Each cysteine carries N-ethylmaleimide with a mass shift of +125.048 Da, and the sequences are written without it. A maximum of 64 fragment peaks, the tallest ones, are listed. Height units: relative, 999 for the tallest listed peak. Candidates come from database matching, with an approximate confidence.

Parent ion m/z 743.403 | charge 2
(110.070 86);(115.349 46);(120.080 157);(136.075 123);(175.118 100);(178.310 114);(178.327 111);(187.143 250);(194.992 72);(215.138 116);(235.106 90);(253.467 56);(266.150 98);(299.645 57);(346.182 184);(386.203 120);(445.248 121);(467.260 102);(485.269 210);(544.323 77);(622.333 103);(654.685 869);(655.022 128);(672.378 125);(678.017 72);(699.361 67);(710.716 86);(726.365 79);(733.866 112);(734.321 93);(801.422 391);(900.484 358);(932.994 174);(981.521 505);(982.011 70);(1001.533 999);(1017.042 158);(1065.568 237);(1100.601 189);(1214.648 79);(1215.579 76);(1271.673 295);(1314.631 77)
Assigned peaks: y10 = 1001.533; y8 = 801.422; y9 = 900.484; y13 = 1271.673; a2 = 187.143; b5 = 485.269; y11 = 1100.601; y4 = 346.182; y7 = 672.378; y5 = 445.248; b4 = 386.203; b2 = 215.138; b5-H2O = 467.260; y1 = 175.118; y12 = 1214.648; y6 = 544.323
Suggested sequence: TLGNVTVEQVVGGGR
Certainty: confident
Close rivals: none found
Elemental formula: C62H108N20O22; Matched intensity: 49%; Cleavages seen: 11 of 14; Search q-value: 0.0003; Neutral mass: 1484.791 Da

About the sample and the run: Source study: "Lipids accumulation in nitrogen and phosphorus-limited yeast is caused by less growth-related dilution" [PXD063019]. The study covers Yarrowia lipolytica and Rhodotorula toruloides. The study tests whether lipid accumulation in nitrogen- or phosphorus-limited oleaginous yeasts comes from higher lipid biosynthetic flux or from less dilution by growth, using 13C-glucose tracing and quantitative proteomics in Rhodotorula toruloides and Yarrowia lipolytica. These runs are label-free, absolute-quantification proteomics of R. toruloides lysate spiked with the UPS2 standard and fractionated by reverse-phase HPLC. Sample conditions: strain: IFO0880; material: cells; method: label-free data-dependent acquisition, Orbitrap Fusion Lumos. The peptides result from digestion with trypsin. MS2 fragmentation method: HCD.